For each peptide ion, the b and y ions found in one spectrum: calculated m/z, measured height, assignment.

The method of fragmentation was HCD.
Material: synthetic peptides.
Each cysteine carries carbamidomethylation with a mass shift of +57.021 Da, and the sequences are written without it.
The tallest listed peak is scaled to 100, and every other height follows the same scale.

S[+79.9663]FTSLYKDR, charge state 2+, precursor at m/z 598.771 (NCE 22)
175.119 : 65 "y1"
290.146 : 23 "y2"
315.074 : 15 "b2"
391.214 : 12 "y6^2"
416.122 : 27 "b3"
418.241 : 39 "y3"
441.738 : 81 "y7^2"
515.272 : 100 "y8^2"
581.304 : 82 "y4"
694.388 : 39 "y5"
781.420 : 87 "y6"
882.468 : 38 "y7"
1022.423 : 31 "b8"

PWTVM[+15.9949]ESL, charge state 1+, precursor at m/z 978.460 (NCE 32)
132.102 : 3 "y1"
219.134 : 4 "y2"
284.139 : 78 "b2"
385.187 : 100 "b3"
484.255 : 29 "b4"
495.212 : 20 "y4"
594.280 : 7 "y5"
631.291 : 18 "b5"
695.328 : 3 "y6"
760.333 : 15 "b6"
847.365 : 7 "b7"

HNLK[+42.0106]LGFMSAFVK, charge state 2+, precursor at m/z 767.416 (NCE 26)
147.113 : 32 "y1"
246.181 : 29 "y2"
252.109 : 100 "b2"
365.193 : 25 "b3"
393.250 : 18 "y3"
464.287 : 5 "y4"
492.260 : 8 "b8^2"
535.299 : 46 "b4"
535.776 : 10 "b9^2"
551.319 : 11 "y5"
571.295 : 3 "b10^2"
585.323 : 5 "y10^2"
644.829 : 14 "b11^2"
648.383 : 39 "b5"
682.359 : 10 "y6"
694.363 : 3 "b12^2"
698.886 : 15 "y12^2"
705.404 : 11 "b6"
829.428 : 5 "y7"
852.473 : 22 "b7"
886.449 : 68 "y8"
983.513 : 19 "b8"
999.533 : 69 "y9"
1070.545 : 10 "b9"
1141.582 : 39 "b10"
1169.639 : 61 "y10"
1282.723 : 93 "y11"
1288.651 : 46 "b11"
1387.719 : 25 "b12"
1396.766 : 45 "y12"

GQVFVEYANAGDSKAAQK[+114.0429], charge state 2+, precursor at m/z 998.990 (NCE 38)
186.087 : 100 "b2"
261.156 : 23 "y1"
285.156 : 55 "b3"
389.214 : 9 "y2"
432.224 : 9 "b4"
460.251 : 9 "y3"
531.289 : 10 "y4"
659.383 : 10 "y5"
669.326 : 1 "y12^2"
746.416 : 17 "y6"
861.442 : 5 "y7"
894.436 : 1 "b8"
918.464 : 13 "y8"
989.501 : 10 "y9"
1103.544 : 7 "y10"
1174.581 : 7 "y11"
1337.644 : 6 "y12"
1565.755 : 1 "y14"

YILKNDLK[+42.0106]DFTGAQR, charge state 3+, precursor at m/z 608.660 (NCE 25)
175.119 : 4 "y1"
266.646 : 4 "y5^2"
277.155 : 33 "b2"
303.178 : 2 "y2"
374.215 : 4 "y3"
390.239 : 3 "b3"
431.236 : 48 "y4"
482.746 : 17 "y8^2"
515.800 : 11 "b8^2"
532.284 : 50 "y5"
573.314 : 31 "b9^2"
646.848 : 4 "b10^2"
679.352 : 31 "y6"
697.372 : 10 "b11^2"
717.870 : 13 "y12^2"
747.404 : 13 "b6"
774.412 : 100 "y13^2"
794.379 : 75 "y7"
830.954 : 13 "y14^2"
860.488 : 21 "b7"
964.485 : 15 "y8"
1030.593 : 9 "b8"
1145.620 : 12 "b9"

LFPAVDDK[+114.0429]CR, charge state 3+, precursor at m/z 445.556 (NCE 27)
175.119 : 4 "y1"
261.160 : 16 "b2"
289.147 : 1 "y3^2"
335.150 : 7 "y2"
404.174 : 1 "y5^2"
453.709 : 4 "y6^2"
489.227 : 4 "y7^2"
537.753 : 100 "y8^2"
577.287 : 8 "y3"
611.288 : 4 "y9^2"
692.314 : 9 "y4"
807.341 : 24 "y5"
906.410 : 25 "y6"
977.447 : 17 "y7"

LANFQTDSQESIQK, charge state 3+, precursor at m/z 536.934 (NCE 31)
147.113 : 60 "y1"
185.128 : 83 "b2"
275.171 : 56 "y2"
299.171 : 100 "b3"
410.214 : 14 "y7^2"
446.240 : 42 "b4"
475.287 : 13 "y4"
518.251 : 11 "y9^2"
574.298 : 36 "b5"
604.330 : 88 "y5"
732.389 : 35 "y6"
790.373 : 15 "b7"
819.421 : 60 "y7"
934.448 : 30 "y8"
1035.495 : 27 "y9"

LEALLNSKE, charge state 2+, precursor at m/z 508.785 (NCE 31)
148.060 : 5 "y1"
243.134 : 98 "b2"
276.155 : 20 "y2"
314.171 : 45 "b3"
363.187 : 22 "y3"
427.255 : 6 "b4"
477.230 : 40 "y4"
540.339 : 2 "b5"
590.314 : 50 "y5"
703.398 : 26 "y6"
774.436 : 100 "y7"
903.478 : 33 "y8"

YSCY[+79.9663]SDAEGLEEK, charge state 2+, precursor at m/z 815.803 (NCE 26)
147.113 : 7 "y1"
251.103 : 8 "b2"
276.155 : 10 "y2"
405.198 : 14 "y3"
411.133 : 6 "b3"
518.282 : 2 "y4"
575.304 : 30 "y5"
654.163 : 8 "b4"
690.755 : 100 "y11^2"
704.346 : 14 "y6"
734.271 : 45 "y12^2"
741.195 : 1 "b5"
775.383 : 15 "y7"
856.222 : 4 "b6"
890.410 : 15 "y8"
927.259 : 1 "b7"
977.442 : 39 "y9"
1056.302 : 5 "b8"
1220.472 : 31 "y10"
1226.407 : 2 "b10"
1380.503 : 12 "y11"
1484.492 : 1 "b12"

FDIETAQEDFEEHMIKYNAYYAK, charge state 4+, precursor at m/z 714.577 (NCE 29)
147.113 : 13 "y1"
218.150 : 9 "y2"
263.103 : 87 "b2"
376.187 : 24 "b3"
381.213 : 13 "y3"
505.229 : 15 "b4"
510.761 : 8 "y8^2"
544.277 : 9 "y4"
641.298 : 16 "y15^3"
701.353 : 26 "y11^2"
726.998 : 16 "y17^3"
729.357 : 12 "y6"
750.677 : 31 "y18^3"
765.874 : 16 "y12^2"
784.360 : 29 "y19^3"
827.374 : 12 "y20^3"
830.395 : 20 "y13^2"
892.420 : 20 "y7"
903.930 : 39 "y14^2"
961.443 : 46 "y15^2"
1020.515 : 16 "y8"
1025.964 : 100 "y16^2"
1089.994 : 40 "y17^2"
1125.512 : 25 "y18^2"
1133.599 : 8 "y9"
1176.036 : 31 "y19^2"
1240.557 : 13 "y20^2"
1264.639 : 9 "y10"

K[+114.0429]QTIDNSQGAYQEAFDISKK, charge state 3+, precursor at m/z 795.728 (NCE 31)
147.113 : 16 "y1"
275.208 : 15 "y2"
362.240 : 42 "y3"
371.204 : 38 "b2"
451.222 : 26 "b7^2"
472.251 : 23 "b3"
475.324 : 37 "y4"
515.252 : 14 "b8^2"
533.282 : 16 "y9^2"
543.762 : 29 "b9^2"
579.281 : 16 "b10^2"
585.336 : 19 "b4"
590.351 : 35 "y5"
614.814 : 26 "y10^2"
650.333 : 12 "y11^2"
678.843 : 24 "y12^2"
700.362 : 21 "b5"
737.419 : 54 "y6"
742.873 : 4 "y13^2"
786.389 : 24 "y14^2"
789.363 : 18 "b13^2"
808.456 : 77 "y7"
814.405 : 25 "b6"
843.410 : 14 "y15^2"
900.924 : 17 "y16^2"
901.437 : 33 "b7"
937.499 : 100 "y8"
957.466 : 20 "y17^2"
1007.989 : 55 "y18^2"
1012.471 : 7 "b17^2"
1029.496 : 15 "b8"
1065.557 : 61 "y9"
1072.019 : 7 "y19^2"
1086.517 : 9 "b9"
1157.555 : 34 "b10"
1228.621 : 59 "y10"
1299.658 : 14 "y11"
1320.618 : 10 "b11"
1356.679 : 43 "y12"

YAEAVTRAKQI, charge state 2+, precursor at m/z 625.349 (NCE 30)
235.108 : 100 "b2"
260.160 : 31 "y2"
364.150 : 56 "b3"
435.187 : 44 "b4"
443.777 : 19 "y8^2"
508.298 : 69 "y9^2"
543.817 : 31 "y10^2"
559.801 : 88 "b10^2"
615.394 : 12 "y5"
716.441 : 69 "y6"
791.405 : 12 "b7"
815.510 : 56 "y7"
886.547 : 75 "y8"
990.537 : 81 "b9"
1015.589 : 75 "y9"
1086.627 : 12 "y10"